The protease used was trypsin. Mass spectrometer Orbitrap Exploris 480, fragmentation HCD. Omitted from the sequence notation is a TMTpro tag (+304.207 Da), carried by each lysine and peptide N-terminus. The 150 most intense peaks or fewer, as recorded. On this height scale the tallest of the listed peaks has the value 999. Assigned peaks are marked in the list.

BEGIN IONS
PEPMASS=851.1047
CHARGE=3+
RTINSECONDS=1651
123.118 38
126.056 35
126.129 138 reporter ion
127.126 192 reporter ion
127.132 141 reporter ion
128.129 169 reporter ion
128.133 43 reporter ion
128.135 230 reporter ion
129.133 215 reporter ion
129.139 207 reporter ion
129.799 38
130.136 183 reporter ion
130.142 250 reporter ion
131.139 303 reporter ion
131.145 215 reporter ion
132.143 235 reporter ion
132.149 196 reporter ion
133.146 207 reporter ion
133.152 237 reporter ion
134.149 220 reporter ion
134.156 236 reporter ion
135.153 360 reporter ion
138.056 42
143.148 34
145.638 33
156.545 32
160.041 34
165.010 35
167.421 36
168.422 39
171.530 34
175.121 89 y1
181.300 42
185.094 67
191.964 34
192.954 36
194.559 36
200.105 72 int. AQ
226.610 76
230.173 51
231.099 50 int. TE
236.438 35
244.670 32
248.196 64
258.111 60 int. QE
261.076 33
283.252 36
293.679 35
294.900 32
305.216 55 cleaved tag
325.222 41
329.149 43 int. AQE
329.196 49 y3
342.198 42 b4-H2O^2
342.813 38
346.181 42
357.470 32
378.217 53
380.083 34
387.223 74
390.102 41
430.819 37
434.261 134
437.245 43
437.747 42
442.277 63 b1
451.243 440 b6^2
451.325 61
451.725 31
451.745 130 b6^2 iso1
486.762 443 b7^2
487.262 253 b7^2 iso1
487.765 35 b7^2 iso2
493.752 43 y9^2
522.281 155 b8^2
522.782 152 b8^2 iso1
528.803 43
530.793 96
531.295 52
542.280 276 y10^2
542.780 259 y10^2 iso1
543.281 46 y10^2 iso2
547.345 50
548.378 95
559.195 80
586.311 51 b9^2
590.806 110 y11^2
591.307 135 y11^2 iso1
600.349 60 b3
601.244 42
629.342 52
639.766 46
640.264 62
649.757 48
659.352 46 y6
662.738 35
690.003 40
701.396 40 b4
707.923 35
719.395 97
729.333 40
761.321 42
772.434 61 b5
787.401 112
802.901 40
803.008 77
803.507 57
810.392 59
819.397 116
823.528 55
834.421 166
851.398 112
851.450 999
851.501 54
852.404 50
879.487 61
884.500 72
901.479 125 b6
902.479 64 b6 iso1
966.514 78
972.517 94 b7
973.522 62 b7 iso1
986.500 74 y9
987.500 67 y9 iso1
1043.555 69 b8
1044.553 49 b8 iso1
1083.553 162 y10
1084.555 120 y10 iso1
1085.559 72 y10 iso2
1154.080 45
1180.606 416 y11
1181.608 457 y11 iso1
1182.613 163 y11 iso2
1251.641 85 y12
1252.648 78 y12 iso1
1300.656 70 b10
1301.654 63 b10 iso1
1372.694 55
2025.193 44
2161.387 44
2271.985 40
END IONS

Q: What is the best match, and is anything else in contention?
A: HGTTAEAAQEAPPPTEQTTPGR (firm)

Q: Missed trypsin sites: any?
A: None were missed.

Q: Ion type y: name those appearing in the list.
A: y1, y3, y6, y9, y10, y11 and y12.

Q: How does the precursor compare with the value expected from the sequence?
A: That is an error of +11.3 ppm, since the calculated m/z is 851.0951.